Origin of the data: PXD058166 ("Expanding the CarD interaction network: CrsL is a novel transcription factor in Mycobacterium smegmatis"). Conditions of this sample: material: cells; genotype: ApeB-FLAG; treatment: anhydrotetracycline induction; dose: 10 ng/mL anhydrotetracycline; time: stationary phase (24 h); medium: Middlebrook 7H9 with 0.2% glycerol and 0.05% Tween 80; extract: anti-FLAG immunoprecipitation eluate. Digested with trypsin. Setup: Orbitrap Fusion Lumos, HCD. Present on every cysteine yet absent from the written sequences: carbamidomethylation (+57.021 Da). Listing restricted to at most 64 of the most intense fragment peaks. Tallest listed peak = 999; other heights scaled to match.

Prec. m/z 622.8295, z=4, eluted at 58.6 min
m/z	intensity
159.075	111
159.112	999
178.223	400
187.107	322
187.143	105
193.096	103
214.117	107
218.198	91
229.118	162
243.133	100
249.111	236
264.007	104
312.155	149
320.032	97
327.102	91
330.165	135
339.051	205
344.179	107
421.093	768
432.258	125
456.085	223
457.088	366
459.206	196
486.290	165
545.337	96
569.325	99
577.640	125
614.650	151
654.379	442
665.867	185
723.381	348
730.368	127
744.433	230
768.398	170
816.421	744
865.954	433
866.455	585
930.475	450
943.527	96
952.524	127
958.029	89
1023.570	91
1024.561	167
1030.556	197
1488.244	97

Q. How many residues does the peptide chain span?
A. Its length is 24 residues.

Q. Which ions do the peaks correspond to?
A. internal AS (159.075), a2 (159.112), b2 (187.107), internal ID (229.118), internal LE (243.133), internal IDT-H2O (312.155), internal IDT (330.165), internal TLE (344.179), y4 (432.258), internal DTLE (459.206), y5 (545.337), y17 3+ (577.640), y14 2+ (665.867), y15 2+ (723.381), y21 3+ (730.368), y8 (744.433), y16 2+ (816.421), y17 2+ (865.954), y17 2+ isotope (866.455), y18 2+ (930.475), y10 (952.524), y11 (1023.570)

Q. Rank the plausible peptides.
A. SVIDTLEVWDGHLAAHGAALVASR 99%

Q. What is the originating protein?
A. DNA replication and repair protein RecF (recF, A0QND8), residues 178 to 201.

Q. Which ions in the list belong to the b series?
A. b2.